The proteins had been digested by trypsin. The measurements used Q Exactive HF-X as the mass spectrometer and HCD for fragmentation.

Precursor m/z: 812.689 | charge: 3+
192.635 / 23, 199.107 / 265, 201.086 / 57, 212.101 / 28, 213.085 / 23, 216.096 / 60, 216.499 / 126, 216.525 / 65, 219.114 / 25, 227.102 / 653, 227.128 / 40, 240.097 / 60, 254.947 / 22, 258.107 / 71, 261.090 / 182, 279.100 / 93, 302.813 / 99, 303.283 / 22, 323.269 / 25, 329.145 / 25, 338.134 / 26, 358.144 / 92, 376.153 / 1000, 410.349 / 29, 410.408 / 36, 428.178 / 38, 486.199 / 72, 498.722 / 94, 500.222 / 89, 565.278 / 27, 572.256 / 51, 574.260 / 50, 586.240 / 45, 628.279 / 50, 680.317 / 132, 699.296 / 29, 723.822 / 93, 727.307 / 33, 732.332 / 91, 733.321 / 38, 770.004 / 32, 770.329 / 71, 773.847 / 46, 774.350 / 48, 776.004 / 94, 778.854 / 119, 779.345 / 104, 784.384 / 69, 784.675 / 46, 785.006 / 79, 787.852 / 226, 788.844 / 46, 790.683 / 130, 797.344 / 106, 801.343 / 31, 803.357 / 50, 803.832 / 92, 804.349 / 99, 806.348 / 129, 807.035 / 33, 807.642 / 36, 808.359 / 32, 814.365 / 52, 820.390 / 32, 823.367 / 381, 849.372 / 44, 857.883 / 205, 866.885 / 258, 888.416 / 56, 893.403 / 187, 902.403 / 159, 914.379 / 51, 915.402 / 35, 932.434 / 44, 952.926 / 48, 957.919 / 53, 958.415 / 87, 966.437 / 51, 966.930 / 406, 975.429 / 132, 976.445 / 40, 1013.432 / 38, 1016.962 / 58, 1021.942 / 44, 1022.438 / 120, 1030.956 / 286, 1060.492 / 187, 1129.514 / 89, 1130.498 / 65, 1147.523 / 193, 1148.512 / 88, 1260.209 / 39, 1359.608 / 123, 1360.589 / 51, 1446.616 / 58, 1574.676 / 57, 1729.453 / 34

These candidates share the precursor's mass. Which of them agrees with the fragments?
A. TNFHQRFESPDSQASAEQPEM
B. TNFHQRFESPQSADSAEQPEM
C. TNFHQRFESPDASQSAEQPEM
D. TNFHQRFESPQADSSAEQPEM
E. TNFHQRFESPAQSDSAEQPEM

(A)
Matching b and y ions: 20 for A, 14 for B, 16 for C, 14 for D and 14 for E.

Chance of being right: 99%
Annotated peaks:
ion	m/z
internal PE-CO	199.107
internal AE	201.086
internal PD	213.085
b2	216.096
internal PE	227.102
internal EQ-H2O	240.097
internal EQ	258.107
y2-H2O	261.090
y2	279.100
internal AEQ	329.145
y3-H2O	358.144
y3	376.153
internal PDSQ	428.178
y4-H2O	486.199
b4	500.222
b9^2	574.260
b5	628.279
b11^2	680.317
b12^2	723.822
b13-H2O^2	778.854
b13-NH3^2	779.345
b6	784.384
b13^2	787.852
b14-H2O^2	814.365
b14^2	823.367
b15-H2O^2	857.883
b15^2	866.885
b16-H2O^2	893.403
b16^2	902.403
b17-H2O^2	957.919
b17-NH3^2	958.415
b17^2	966.930
b18-H2O^2	1021.942
b18-NH3^2	1022.438
b18^2	1030.956
b8	1060.492
b9-H2O	1129.514
b9-NH3	1130.498
b9	1147.523
b11	1359.608
b12	1446.616
b13	1574.676